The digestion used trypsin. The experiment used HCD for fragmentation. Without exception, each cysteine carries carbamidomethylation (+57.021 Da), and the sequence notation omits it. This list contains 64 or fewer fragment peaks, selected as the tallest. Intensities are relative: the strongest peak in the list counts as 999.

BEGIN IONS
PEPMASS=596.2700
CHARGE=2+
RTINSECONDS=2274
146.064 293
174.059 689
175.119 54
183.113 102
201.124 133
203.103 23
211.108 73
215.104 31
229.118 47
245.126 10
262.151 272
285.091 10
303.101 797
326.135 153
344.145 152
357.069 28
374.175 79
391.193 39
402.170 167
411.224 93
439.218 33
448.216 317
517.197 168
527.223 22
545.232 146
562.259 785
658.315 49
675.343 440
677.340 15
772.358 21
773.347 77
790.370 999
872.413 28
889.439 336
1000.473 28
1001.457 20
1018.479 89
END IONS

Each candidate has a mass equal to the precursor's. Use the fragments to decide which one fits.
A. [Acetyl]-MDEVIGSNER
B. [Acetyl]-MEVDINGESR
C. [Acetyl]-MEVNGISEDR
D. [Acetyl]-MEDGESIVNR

B. b and y ions matched: 6 for A, 13 for B, 8 for C and 5 for D.

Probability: 0.99
Marked peaks:
- 175.119: y1
- 262.151: y2
- 391.193: y3
- 448.216: y4
- 562.259: y5
- 675.343: y6
- 790.370: y7
- 889.439: y8
- 1018.479: y9
- 174.059: b1
- 303.101: b2
- 402.170: b3
- 517.197: b4
- 245.126: y2-NH3
- 545.232: y5-NH3
- 658.315: y6-NH3
- 772.358: y7-H2O
- 773.347: y7-NH3
- 872.413: y8-NH3
- 1000.473: y9-H2O
- 1001.457: y9-NH3
- 285.091: b2-H2O
- 146.064: a1
- 374.175: a3
- 201.124: EV-CO internal
- 211.108: EV-H2O internal
- 215.104: VD internal
- 229.118: EV internal
- 326.135: EVD-H2O internal
- 344.145: EVD internal